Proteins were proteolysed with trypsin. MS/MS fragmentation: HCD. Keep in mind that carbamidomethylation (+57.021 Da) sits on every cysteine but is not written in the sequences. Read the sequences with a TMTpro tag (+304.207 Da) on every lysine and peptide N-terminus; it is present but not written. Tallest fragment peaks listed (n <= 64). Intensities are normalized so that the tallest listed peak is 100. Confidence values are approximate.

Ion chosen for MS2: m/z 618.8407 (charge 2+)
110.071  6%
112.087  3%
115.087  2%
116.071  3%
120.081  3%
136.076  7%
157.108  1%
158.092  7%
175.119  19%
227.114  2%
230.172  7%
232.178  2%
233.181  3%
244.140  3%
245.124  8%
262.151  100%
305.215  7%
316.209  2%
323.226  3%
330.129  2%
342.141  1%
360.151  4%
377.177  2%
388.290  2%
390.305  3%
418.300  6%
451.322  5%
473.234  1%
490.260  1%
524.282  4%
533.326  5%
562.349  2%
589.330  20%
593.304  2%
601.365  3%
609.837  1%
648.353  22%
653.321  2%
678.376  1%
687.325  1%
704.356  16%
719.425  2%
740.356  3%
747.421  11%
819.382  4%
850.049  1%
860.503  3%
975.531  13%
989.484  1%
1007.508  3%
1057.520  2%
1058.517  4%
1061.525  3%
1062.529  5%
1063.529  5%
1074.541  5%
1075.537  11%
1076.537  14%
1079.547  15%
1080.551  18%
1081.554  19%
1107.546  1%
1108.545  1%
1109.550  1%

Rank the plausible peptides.
* IDDVIDSR (0.99)

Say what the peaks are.
112.087 -> R-NH3 immonium, 157.108 -> y1-H2O, 158.092 -> y1-NH3, 175.119 -> y1, 244.140 -> y2-H2O, 245.124 -> y2-NH3, 262.151 -> y2, 305.215 -> tag ion, 330.129 -> int DDV, 360.151 -> y3-NH3, 377.177 -> y3, 390.305 -> a1, 418.300 -> b1, 473.234 -> y4-NH3, 490.260 -> y4, 533.326 -> b2, 589.330 -> y5, 609.837 -> precursor-H2O²⁺, 648.353 -> b3, 687.325 -> y6-NH3, 704.356 -> y6, 719.425 -> a4, 747.421 -> b4, 819.382 -> y7, 860.503 -> b5, 975.531 -> b6

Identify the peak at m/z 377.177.
What appears at m/z 377.177 is y3, namely the last 3 residues (DSR), charge 1+.

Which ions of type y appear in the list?
y1, y2, y3, y4, y5, y6 and y7.

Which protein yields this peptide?
Polypeptide N-acetylgalactosaminyltransferase 11 (GALNT11, Q8NCW6), residues 76 to 83.